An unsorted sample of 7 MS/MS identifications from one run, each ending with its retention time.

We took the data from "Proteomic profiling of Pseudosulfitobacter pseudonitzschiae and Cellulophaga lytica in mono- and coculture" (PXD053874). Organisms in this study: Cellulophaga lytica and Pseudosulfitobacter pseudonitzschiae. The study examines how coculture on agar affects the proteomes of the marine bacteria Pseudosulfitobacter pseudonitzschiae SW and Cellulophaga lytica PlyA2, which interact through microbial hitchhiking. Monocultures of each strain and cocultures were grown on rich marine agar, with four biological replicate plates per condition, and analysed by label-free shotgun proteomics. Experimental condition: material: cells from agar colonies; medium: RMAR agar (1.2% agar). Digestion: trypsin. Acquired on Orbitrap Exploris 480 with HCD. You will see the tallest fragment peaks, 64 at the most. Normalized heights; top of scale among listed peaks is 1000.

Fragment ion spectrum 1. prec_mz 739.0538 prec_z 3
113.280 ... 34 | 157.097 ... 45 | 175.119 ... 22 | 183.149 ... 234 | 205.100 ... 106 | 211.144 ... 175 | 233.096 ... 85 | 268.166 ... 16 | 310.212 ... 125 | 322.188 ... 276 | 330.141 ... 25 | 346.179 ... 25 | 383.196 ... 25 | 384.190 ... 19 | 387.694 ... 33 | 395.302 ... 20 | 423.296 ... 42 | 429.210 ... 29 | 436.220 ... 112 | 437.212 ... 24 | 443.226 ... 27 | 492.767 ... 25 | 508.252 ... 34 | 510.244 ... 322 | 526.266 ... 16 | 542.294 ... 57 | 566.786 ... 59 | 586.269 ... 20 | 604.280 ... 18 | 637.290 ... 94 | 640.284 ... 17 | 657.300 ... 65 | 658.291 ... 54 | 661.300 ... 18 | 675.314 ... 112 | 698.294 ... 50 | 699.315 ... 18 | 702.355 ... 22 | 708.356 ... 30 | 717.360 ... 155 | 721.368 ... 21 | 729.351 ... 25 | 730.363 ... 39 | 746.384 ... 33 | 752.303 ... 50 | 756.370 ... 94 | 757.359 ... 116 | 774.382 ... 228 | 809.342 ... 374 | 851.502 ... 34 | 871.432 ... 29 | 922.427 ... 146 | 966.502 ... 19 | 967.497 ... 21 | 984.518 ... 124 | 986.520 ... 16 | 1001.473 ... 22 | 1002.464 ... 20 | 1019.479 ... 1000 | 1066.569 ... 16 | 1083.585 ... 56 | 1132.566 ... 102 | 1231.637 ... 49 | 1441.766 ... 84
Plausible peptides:
1. TMLGSNAVPIVLPIGDEADFR (prob. 99%)
Matched peaks:
175.119	y1
322.188	y2
437.212	y3
508.252	y4
637.290	y5
809.342	y7
922.427	y8
1019.479	y9
510.244	y9^2
1132.566	y10
566.786	y10^2
1231.637	y11
1441.766	y13
233.096	b2
346.179	b3
604.280	b6
675.314	b7
774.382	b8
871.432	b9
984.518	b10
1083.585	b11
1001.473	y9-H2O
586.269	b6-H2O
657.300	b7-H2O
658.291	b7-NH3
756.370	b8-H2O
757.359	b8-NH3
966.502	b10-H2O
967.497	b10-NH3
1066.569	b11-NH3
205.100	a2
746.384	a8
183.149	internal PI-CO
211.144	internal PI
268.166	internal AVP
310.212	internal VPI
330.141	internal GSNA
383.196	internal PIGD
423.296	internal PIVL
Recorded at 44.7 min

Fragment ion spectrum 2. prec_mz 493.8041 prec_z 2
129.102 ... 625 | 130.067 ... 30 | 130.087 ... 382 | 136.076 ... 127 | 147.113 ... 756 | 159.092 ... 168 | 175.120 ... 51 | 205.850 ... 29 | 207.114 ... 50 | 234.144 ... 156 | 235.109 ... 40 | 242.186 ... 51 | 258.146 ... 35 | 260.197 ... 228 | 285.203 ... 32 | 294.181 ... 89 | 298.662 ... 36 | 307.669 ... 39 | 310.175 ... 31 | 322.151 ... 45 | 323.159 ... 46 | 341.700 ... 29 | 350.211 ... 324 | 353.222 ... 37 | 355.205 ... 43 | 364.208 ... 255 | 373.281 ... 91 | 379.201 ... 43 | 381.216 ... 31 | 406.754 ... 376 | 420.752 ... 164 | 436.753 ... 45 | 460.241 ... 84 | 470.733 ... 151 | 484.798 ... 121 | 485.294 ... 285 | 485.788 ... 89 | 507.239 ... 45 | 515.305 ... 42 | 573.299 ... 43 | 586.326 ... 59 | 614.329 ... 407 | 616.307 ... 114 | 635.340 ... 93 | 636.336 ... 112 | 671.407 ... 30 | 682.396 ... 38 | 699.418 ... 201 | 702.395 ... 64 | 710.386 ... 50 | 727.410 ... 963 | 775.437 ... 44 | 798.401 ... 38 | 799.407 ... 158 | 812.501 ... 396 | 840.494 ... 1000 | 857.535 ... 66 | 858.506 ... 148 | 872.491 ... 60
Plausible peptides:
1. KRAEELLK (prob. 99%)
Matched peaks:
147.113	y1
260.197	y2
373.281	y3
858.506	y7
285.203	b2
614.329	b5
307.669	b5^2
727.410	b6
364.208	b6^2
840.494	b7
420.752	b7^2
129.102	y1-H2O
130.087	y1-NH3
242.186	y2-H2O
298.662	b5-H2O^2
710.386	b6-NH3
355.205	b6-H2O^2
699.418	a6
812.501	a7
484.798	parent-H2O^2
485.294	parent-NH3^2
Recorded at 8.9 min

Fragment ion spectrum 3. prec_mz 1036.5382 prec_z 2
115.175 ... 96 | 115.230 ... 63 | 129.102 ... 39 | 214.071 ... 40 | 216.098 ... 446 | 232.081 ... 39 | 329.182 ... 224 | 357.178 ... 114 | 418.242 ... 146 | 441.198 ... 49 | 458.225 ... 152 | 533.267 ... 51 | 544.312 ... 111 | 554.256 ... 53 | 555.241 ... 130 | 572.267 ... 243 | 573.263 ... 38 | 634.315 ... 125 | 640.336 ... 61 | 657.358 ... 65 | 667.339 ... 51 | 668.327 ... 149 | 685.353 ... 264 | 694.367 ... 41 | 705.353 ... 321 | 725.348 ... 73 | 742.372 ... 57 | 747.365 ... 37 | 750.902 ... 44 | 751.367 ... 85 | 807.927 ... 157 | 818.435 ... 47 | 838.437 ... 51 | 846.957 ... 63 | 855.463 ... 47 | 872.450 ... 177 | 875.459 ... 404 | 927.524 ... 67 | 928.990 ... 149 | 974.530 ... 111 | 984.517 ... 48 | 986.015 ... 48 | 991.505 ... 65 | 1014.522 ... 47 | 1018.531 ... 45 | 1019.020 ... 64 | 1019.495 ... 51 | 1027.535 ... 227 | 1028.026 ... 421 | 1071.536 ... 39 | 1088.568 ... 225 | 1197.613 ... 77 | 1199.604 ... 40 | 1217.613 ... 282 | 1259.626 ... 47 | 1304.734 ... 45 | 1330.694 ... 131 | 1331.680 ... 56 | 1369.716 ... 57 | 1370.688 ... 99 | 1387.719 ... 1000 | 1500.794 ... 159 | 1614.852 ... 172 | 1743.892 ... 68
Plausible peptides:
1. TNIENIGLENVGIATDRDK (prob. 99%)
Matched peaks:
418.242	y3
533.267	y4
634.315	y5
705.353	y6
818.435	y7
875.459	y8
974.530	y9
1088.568	y10
1217.613	y11
1330.694	y12
1387.719	y13
694.367	y13^2
1500.794	y14
750.902	y14^2
1614.852	y15
807.927	y15^2
1743.892	y16
872.450	y16^2
928.990	y17^2
986.015	y18^2
216.098	b2
329.182	b3
458.225	b4
572.267	b5
685.353	b6
742.372	b7
855.463	b8
1197.613	b11
129.102	y1-H2O
1071.536	y10-NH3
1199.604	y11-H2O
1369.716	y13-H2O
1370.688	y13-NH3
441.198	b4-NH3
554.256	b5-H2O
555.241	b5-NH3
667.339	b6-H2O
668.327	b6-NH3
725.348	b7-NH3
838.437	b8-NH3
657.358	a6
1027.535	parent-H2O^2
1028.026	parent-NH3^2
357.178	internal NIE
Recorded at 29.7 min

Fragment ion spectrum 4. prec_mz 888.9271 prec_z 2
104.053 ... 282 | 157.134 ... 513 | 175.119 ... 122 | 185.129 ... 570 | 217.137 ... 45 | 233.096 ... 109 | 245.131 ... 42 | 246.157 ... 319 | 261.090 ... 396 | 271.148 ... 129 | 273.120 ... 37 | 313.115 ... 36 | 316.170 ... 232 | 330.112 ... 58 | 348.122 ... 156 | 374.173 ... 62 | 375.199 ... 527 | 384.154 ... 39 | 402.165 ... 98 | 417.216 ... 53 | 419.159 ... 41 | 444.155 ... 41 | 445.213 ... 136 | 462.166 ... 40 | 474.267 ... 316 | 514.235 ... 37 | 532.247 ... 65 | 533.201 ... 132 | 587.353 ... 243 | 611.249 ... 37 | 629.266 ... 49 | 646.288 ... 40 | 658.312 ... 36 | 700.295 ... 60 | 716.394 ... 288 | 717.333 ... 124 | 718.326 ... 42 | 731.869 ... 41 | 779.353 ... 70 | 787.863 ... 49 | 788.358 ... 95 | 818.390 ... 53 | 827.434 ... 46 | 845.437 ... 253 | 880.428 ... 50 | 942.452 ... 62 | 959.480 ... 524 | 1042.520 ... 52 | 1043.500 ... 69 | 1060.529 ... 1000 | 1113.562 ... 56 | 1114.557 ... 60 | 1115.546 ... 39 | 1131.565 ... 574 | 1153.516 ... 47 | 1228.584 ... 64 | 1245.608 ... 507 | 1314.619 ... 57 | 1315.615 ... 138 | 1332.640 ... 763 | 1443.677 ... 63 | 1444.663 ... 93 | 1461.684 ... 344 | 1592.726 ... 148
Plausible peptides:
1. AIMESNATNEELVEAR (prob. 99%)
Matched peaks:
175.119	y1
246.157	y2
375.199	y3
474.267	y4
587.353	y5
716.394	y6
845.437	y7
959.480	y8
1060.529	y9
1131.565	y10
1245.608	y11
1332.640	y12
1461.684	y13
1592.726	y14
185.129	b2
316.170	b3
445.213	b4
532.247	b5
646.288	b6
827.434	y7-H2O
942.452	y8-NH3
1042.520	y9-H2O
1043.500	y9-NH3
1113.562	y10-H2O
1228.584	y11-NH3
1314.619	y12-H2O
1315.615	y12-NH3
658.312	y12-NH3^2
1443.677	y13-H2O
1444.663	y13-NH3
787.863	y14-H2O^2
788.358	y14-NH3^2
514.235	b5-H2O
629.266	b6-NH3
700.295	b7-NH3
157.134	a2
417.216	a4
217.137	internal IM-CO
233.096	internal ME-CO
245.131	internal IM
261.090	internal ME
273.120	internal SNA
330.112	internal MES-H2O
348.122	internal MES
374.173	internal IME
402.165	internal ESNA
462.166	internal MESN
104.053	imm(M)
1114.557	y10-H2O 13C
Recorded at 24.5 min

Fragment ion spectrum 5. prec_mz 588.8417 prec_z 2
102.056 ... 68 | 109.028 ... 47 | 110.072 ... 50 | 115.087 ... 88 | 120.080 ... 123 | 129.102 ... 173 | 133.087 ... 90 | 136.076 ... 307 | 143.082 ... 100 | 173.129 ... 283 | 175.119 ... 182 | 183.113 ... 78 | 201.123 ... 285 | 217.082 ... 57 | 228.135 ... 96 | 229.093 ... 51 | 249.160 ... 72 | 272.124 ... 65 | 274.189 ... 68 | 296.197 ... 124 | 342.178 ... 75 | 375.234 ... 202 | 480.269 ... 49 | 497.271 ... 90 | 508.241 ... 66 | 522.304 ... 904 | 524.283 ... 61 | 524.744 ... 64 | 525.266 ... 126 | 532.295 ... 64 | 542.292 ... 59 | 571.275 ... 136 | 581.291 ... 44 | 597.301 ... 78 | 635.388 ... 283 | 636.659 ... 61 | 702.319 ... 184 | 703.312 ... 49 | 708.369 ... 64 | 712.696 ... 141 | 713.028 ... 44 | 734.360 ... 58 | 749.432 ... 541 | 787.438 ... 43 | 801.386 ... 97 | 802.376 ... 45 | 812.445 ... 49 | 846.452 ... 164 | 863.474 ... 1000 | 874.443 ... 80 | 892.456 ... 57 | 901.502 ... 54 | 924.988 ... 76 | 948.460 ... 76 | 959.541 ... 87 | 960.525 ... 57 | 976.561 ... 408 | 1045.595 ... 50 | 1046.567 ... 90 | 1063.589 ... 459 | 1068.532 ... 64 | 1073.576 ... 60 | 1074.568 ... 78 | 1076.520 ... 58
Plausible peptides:
1. LSLNNIFTVR (prob. 99%)
Matched peaks:
175.119	y1
274.189	y2
375.234	y3
522.304	y4
635.388	y5
749.432	y6
863.474	y7
976.561	y8
1063.589	y9
532.295	y9^2
201.123	b2
542.292	b5
846.452	y7-NH3
480.269	y8-NH3^2
1046.567	y9-NH3
183.113	b2-H2O
296.197	b3-H2O
524.283	b5-H2O
525.266	b5-NH3
173.129	a2
228.135	internal LN
229.093	internal NN
342.178	internal LNN
120.080	imm(F)
Probably co-isolated: AAEMGVEQFVMGMAHR (3+), giving b2 143.082, b3 272.124, y5 571.275, y6 702.319, y7 801.386, y8 948.460, y9 1076.520
Recorded at 39.4 min

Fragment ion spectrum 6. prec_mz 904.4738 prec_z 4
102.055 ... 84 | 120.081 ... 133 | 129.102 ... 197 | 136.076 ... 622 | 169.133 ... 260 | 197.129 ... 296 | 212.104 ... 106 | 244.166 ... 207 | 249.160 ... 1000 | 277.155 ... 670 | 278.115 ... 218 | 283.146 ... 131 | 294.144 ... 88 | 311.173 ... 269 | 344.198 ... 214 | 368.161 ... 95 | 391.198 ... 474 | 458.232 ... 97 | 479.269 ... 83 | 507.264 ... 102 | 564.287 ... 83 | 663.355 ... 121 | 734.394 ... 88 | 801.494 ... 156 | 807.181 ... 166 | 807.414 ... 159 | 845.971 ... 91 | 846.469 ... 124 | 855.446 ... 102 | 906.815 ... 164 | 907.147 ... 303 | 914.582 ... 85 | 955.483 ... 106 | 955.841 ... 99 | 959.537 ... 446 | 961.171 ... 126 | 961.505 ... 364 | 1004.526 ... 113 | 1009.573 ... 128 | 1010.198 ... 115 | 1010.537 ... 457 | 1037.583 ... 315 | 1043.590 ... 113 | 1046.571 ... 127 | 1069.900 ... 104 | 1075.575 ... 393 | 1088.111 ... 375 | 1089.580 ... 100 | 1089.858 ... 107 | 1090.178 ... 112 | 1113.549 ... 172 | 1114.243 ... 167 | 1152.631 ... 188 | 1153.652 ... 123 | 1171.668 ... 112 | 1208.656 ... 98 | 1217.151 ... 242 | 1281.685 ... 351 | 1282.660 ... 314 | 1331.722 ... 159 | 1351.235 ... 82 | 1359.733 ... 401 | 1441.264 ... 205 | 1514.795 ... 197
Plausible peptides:
1. LYNPVFYGVEEETGVLNYDKIQEIATKEKPK (prob. 99%)
Matched peaks:
244.166	y2
801.494	y7
914.582	y8
1043.590	y9
1171.668	y10
845.971	y14^2
959.537	y16^2
1037.583	y18^2
1088.111	y19^2
1152.631	y20^2
1217.151	y21^2
1281.685	y22^2
1359.733	y24^2
906.815	y24^3
1441.264	y25^2
961.171	y25^3
1514.795	y26^2
1010.198	y26^3
1075.575	y28^3
277.155	b2
391.198	b3
734.394	b6
129.102	y1-H2O
1153.652	y10-H2O
1208.656	y21-NH3^2
249.160	a2
169.133	internal PV-CO
197.129	internal PV
212.104	internal NP
278.115	internal YN
311.173	internal NPV
344.198	internal PVF
368.161	internal FYG
507.264	internal PVFY
564.287	internal PVFYG
663.355	internal PVFYGV
102.055	imm(E)
120.081	imm(F)
136.076	imm(Y)
846.469	y14^2 13C
907.147	y24^3 13C
961.505	y25^3 13C
Recorded at 39.7 min

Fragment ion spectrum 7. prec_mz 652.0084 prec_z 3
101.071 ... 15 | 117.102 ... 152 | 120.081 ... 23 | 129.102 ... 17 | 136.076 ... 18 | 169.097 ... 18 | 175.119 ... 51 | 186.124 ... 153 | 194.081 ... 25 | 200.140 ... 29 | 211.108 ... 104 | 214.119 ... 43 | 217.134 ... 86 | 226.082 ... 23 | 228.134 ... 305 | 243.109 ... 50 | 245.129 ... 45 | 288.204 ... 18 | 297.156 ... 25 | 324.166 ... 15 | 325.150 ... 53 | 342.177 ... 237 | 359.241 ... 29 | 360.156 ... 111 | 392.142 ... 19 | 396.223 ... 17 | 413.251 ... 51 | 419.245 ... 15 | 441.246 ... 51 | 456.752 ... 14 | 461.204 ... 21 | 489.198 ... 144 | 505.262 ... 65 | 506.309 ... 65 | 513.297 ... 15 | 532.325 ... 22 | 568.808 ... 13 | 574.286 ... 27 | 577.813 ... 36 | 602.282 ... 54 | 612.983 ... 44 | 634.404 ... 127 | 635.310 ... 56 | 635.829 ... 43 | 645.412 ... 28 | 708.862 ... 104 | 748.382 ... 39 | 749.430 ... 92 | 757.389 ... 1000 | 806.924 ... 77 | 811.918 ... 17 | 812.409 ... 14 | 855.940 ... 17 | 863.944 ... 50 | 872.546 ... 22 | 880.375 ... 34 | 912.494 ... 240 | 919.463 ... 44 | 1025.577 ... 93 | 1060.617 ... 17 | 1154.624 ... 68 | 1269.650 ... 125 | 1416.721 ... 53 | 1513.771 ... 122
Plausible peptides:
1. VQNVPFDEIYDKFAIR (prob. 99%)
Matched peaks:
175.119	y1
288.204	y2
359.241	y3
506.309	y4
634.404	y5
749.430	y6
912.494	y7
456.752	y7^2
1025.577	y8
513.297	y8^2
1154.624	y9
577.813	y9^2
1269.650	y10
1416.721	y11
708.862	y11^2
1513.771	y12
757.389	y12^2
806.924	y13^2
863.944	y14^2
228.134	b2
342.177	b3
441.246	b4
568.808	y9-H2O^2
748.382	y12-H2O^2
919.463	y15-NH3^2
211.108	b2-NH3
324.166	b3-H2O
325.150	b3-NH3
200.140	a2
413.251	a4
186.124	internal NV-CO
214.119	internal NV
217.134	internal PF-CO
243.109	internal QN
245.129	internal PF
360.156	internal PFD
489.198	internal PFDE
602.282	internal PFDEI
101.071	imm(Q)
120.081	imm(F)
136.076	imm(Y)
Recorded at 40.3 min